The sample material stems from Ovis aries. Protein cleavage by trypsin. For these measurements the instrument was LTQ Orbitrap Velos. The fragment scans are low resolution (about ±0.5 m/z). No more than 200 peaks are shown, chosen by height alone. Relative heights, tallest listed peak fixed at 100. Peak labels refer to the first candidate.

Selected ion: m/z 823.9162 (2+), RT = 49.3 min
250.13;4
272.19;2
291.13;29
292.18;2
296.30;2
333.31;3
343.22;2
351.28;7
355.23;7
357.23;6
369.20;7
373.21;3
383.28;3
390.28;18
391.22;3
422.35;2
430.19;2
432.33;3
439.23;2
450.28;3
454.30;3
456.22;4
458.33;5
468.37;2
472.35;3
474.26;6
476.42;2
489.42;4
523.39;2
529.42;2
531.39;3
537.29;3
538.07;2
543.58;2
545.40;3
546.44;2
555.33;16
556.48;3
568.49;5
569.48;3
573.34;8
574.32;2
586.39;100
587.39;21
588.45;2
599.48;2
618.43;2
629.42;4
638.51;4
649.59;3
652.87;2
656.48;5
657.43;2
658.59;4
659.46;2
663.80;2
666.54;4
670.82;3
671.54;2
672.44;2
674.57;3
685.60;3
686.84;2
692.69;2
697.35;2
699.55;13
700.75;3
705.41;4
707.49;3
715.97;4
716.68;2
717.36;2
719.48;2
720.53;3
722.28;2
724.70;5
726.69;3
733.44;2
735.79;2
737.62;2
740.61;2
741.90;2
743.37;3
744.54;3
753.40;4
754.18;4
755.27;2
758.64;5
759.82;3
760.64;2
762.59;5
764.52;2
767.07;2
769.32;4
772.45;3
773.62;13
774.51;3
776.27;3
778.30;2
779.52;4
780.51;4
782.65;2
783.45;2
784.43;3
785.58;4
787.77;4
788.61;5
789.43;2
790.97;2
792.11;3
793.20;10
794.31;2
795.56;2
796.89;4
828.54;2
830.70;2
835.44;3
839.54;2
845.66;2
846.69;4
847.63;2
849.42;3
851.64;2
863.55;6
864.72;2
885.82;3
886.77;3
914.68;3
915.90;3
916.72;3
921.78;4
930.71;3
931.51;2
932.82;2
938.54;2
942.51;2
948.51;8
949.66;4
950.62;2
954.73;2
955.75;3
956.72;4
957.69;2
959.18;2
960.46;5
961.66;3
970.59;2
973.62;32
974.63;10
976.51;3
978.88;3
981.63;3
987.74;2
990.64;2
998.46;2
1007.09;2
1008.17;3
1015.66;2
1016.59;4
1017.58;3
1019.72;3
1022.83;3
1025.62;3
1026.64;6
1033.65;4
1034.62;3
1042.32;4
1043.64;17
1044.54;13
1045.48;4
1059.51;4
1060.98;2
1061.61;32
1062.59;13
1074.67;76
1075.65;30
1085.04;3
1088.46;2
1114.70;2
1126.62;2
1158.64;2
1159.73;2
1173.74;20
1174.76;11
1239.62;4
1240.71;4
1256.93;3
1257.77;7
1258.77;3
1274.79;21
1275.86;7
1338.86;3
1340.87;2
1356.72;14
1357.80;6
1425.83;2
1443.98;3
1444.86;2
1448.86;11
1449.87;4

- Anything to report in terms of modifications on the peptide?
  Yes, the peptide bears propionamide on C3 and carbamidomethylation on C7.

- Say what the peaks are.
  * 291.13 = y3
* 355.23 = b3-H2O
* 373.21 = b3
* 390.28 = y4
* 391.22 = y4 13C
* 474.26 = b4
* 489.42 = y5
* 545.40 = a5
* 555.33 = b5-H2O
* 556.48 = b5-H2O 13C
* 573.34 = b5
* 574.32 = b5 13C
* 586.39 = y6
* 587.39 = y6 13C
* 656.48 = b6-H2O
* 657.43 = b6-H2O 13C
* 699.55 = y7
* 773.62 = y14++
* 795.56 = y8-H2O
* 948.51 = b8
* 949.66 = b8 13C
* 973.62 = y9
* 974.63 = y9 13C
* 1043.64 = b9-H2O
* 1061.61 = b9
* 1062.59 = b9 13C
* 1074.67 = y10
* 1075.65 = y10 13C
* 1158.64 = b10
* 1173.74 = y11
* 1174.76 = y11 13C
* 1274.79 = y12
* 1275.86 = y12 13C
* 1356.72 = b12
* 1357.80 = b12 13C
* 1425.83 = b13-H2O
* 1448.86 = y13
* 1449.87 = y13 13C

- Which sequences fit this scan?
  {"TPC[Propionamide]TVTC[Carbamidomethyl]NIPVVSGK": "90%"}

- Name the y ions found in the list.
  y3, y4, y5, y6, y7, y9, y10, y11, y12, y13 and y14.

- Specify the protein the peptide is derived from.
  Fibrinogen beta chain (JEQ12_007054, A0A836CUX2), residues 228 to 242 (not unique: other genes encoding it, 1).

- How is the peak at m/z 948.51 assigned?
  The peak at m/z 948.51 comes from b8, that is, the first 8 residues (TPCTVTCN), charge 1+.